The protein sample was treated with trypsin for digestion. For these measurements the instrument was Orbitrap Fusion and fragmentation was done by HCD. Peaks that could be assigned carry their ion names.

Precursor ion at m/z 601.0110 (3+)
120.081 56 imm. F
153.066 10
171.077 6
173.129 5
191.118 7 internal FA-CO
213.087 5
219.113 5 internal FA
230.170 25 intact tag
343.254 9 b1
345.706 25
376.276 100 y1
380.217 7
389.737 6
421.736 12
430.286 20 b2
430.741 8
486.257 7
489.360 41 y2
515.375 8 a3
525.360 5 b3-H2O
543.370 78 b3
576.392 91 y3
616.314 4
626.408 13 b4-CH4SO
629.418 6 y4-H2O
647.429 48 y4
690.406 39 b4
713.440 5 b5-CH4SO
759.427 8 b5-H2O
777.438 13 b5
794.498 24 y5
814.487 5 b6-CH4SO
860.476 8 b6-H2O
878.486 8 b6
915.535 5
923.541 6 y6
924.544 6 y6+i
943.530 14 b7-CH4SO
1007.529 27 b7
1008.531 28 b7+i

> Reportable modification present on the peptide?
Yes, the peptide bears a TMT 6/10/11-plex tag on the N-terminus, oxidation on M4 and a TMT 6/10/11-plex tag on K12.

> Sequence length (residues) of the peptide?
Residues: 12.

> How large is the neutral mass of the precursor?
It is 1800.011 Da, since (m/z − 1.00728) × 3 gives that value.

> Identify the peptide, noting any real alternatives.
[+229.1629]-LSLM[+15.9949]STEFASIK[+229.1629] [99%]

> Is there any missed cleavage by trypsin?
Count: 0.

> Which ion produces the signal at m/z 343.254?
The peak at m/z 343.254 is the ion b1, which here means the first residue (L), charge 1+.